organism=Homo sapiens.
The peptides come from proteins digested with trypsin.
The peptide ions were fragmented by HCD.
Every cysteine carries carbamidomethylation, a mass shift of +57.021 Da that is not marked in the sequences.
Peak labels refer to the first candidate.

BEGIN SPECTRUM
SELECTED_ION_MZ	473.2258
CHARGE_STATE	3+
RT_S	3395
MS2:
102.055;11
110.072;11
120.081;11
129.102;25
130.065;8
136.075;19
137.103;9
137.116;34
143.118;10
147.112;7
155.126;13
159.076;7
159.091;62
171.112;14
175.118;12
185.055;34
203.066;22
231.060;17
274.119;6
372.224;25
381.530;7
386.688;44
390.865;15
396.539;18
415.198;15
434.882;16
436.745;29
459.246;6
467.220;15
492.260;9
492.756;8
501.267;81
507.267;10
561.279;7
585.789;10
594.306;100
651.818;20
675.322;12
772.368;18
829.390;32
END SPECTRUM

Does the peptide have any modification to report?
Modifications to report: none.

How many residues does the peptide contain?
10 amino acid residues.

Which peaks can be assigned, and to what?
| m/z | ion |
|---|---|
| 594.306 | y8^2 |
| 501.267 | y7^2 |
| 159.091 | W immonium |
| 436.745 | y6^2 |
| 372.224 | y5^2 |
| 203.066 | a2 |
| 651.818 | y9^2 |
| 396.539 | y8^3 |
| 231.060 | b2 |
| 434.882 | y9^3 |
| 467.220 | precursor-18^3 |
| 175.118 | y1 |
| 120.081 | F immonium |
| 102.055 | E immonium |
| 110.072 | H immonium |
| 585.789 | y8-17^2 |
| 492.260 | y7-18^2 |
| 492.756 | y7-17^2 |
| 459.246 | y3 |

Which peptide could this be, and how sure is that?
DDWEEKRHFR
Chance of being right: 99%
Lower-ranked matches: -